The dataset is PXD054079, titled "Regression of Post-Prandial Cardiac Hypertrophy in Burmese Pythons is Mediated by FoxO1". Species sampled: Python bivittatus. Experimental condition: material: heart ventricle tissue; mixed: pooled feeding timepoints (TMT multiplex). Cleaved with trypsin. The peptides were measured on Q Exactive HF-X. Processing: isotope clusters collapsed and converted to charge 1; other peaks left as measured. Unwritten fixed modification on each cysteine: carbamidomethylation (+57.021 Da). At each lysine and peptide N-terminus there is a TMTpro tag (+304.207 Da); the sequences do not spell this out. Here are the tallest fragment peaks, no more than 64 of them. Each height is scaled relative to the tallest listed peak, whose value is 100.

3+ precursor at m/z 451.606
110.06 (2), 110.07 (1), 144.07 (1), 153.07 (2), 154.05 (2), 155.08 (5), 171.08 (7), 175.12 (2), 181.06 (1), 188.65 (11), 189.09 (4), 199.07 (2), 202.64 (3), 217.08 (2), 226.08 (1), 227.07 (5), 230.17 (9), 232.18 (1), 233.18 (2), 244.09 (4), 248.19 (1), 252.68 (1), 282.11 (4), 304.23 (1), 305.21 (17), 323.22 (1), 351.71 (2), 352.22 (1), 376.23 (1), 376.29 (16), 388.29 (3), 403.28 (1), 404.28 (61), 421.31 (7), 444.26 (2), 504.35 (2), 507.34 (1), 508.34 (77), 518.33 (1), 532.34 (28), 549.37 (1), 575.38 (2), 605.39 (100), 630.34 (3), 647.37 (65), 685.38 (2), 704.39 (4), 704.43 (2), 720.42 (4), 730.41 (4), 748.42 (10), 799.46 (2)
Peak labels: y2 at 508.34; y3 at 605.39; b1 at 404.28; b2 at 532.34; b3 at 647.37; b4 at 748.42; b3-NH3 at 630.34; b4-H2O at 730.41; a1 at 376.29; a2 at 504.35; a4 at 720.42; internal PG at 155.08; internal DT-CO at 189.09; internal DT-H2O at 199.07; internal DT at 217.08; internal QD at 244.09; whole tag at 305.21
Ranking:
1. VQDTPGK: good
Modified residues: only the fixed ones; Matched intensity: 82%; Backbone bonds with an ion: 5 of 6; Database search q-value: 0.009; Taxon: Python bivittatus; Order not shown by the fragments: G6-K7